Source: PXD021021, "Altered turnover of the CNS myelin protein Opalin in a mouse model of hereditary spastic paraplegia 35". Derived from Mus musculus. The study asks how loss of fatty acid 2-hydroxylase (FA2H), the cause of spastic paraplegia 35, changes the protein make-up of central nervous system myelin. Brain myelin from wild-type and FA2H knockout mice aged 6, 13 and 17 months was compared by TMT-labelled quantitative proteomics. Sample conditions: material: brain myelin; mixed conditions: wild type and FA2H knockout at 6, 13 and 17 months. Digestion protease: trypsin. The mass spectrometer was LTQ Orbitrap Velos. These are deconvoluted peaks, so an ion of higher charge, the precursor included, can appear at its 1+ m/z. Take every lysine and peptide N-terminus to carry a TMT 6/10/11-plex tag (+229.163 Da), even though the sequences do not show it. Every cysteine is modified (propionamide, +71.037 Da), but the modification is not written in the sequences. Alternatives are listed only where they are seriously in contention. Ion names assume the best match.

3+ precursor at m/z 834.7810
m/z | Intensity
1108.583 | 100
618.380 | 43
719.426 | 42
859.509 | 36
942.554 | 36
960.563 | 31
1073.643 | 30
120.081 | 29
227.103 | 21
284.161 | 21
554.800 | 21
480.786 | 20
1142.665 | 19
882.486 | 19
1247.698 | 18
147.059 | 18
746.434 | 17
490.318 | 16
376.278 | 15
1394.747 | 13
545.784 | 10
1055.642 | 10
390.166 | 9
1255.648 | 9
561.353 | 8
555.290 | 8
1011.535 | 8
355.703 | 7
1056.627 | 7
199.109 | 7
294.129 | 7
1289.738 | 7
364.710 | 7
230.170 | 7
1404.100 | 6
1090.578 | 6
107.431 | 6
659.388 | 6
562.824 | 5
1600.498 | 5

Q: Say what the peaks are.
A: [(376.278, "y1 +K"), (490.318, "y2 +N"), (561.353, "y3 +A"), (618.380, "y4 +G"), (719.426, "y5 +T"), (882.486, "y6 +Y"), (1011.535, "y7 +E"), (1108.583, "y8 +P"), (554.800, "y8(2+)"), (1255.648, "y9 +F"), (659.388, "b4"), (746.434, "b5 +S"), (859.509, "b6 +L"), (960.563, "b7 +T"), (1073.643, "b8 +I"), (1247.698, "b9 +C"), (1394.747, "b10 +F"), (1090.578, "y8-H2O"), (545.784, "y8-H2O(2+)"), (942.554, "b7-H2O"), (1055.642, "b8-H2O"), (1056.627, "b8-NH3"), (199.109, "PE-CO internal"), (227.103, "PE internal"), (390.166, "PEY internal"), (120.081, "imm(F)"), (230.170, "whole tag")]

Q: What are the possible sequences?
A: ITQSSLTICFPEYTGANK (0.99)

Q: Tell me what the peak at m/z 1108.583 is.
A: That's y8 at m/z 1108.583, in other words the last 8 residues (PEYTGANK), charge 1+.

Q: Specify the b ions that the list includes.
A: b4, b5, b6, b7, b8, b9 and b10.

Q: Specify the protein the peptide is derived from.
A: Guanine nucleotide-binding protein G(i) subunit alpha-2 (Gnai2, P08752), residues 279 to 296.